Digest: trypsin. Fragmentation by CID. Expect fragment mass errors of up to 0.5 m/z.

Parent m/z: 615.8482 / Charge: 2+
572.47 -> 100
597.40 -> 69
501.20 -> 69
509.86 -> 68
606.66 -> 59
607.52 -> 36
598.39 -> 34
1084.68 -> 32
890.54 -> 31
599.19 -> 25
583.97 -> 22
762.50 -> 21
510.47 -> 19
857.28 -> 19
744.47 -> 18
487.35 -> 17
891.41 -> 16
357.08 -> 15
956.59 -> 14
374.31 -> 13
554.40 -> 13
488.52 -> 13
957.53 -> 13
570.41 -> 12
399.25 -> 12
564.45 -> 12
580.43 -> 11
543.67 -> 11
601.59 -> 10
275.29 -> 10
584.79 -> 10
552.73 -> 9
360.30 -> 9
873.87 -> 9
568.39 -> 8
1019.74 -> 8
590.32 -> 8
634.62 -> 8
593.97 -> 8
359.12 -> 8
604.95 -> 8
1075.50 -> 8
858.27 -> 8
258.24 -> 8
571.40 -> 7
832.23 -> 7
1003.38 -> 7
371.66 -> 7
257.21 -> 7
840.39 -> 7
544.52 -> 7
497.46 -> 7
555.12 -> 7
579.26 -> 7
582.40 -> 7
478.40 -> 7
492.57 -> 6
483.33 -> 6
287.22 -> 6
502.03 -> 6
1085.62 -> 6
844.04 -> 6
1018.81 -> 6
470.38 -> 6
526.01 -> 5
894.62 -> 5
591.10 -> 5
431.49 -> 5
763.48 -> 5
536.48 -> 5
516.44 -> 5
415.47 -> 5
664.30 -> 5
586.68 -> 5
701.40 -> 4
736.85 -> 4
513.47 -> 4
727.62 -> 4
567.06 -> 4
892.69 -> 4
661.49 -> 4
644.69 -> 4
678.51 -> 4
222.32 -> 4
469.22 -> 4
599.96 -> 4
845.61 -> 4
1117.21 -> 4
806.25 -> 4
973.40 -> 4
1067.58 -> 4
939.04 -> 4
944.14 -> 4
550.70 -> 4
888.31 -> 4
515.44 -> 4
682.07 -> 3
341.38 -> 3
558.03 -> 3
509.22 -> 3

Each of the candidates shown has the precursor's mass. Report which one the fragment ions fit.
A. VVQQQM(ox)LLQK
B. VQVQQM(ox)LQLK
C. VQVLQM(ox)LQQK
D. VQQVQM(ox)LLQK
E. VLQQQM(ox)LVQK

Candidate E. Series b and y, matched ions: 5 for A, 4 for B, 7 for C, 6 for D and 15 for E.

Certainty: 0.99
Peak annotations:
* 257.21 = y2-H2O
* 258.24 = y2-NH3
* 275.29 = y2
* 341.38 = b3
* 374.31 = y3
* 470.38 = y4-NH3
* 487.35 = y4
* 509.86 = y8 2+
* 580.43 = b5-NH3
* 597.40 = b5
* 598.39 = b5 isotope
* 606.66 = precursor-H2O 2+
* 744.47 = b6
* 762.50 = y6
* 763.48 = y6 isotope
* 840.39 = b7-NH3
* 890.54 = y7
* 891.41 = y7 isotope
* 956.59 = b8
* 1067.58 = b9-NH3
* 1084.68 = b9
* 1085.62 = b9 isotope